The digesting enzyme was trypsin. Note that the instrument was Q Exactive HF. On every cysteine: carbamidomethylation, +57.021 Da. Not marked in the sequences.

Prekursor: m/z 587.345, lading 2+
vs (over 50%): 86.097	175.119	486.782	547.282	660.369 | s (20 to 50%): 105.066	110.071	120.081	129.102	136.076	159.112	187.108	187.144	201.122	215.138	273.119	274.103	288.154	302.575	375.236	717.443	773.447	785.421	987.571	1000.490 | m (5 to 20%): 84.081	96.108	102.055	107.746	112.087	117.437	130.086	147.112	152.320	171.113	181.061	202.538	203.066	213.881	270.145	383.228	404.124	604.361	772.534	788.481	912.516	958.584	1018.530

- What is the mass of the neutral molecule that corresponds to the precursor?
  M = (m/z − 1.00728) × 2 = 1172.675 Da.

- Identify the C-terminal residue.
  It is arginine (R).

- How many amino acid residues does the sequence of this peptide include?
  The peptide is 11 residues long.

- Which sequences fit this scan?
  SVTLLLGDTVR
P(correct): 99%
Could also be: none in contention

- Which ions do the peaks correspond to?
  86.097: L/I immonium, 112.087: R-17 immonium, 159.112: a2, 171.113: internal LG, 175.119: y1, 187.108: b2, 187.144: internal TL-28, 201.122: internal VT, 215.138: internal TL, 270.145: b3-18, 274.103: internal GDT, 288.154: b3, 375.236: y3, 383.228: b4-18, 547.282: y5, 660.369: y6, 773.447: y7, 987.571: y9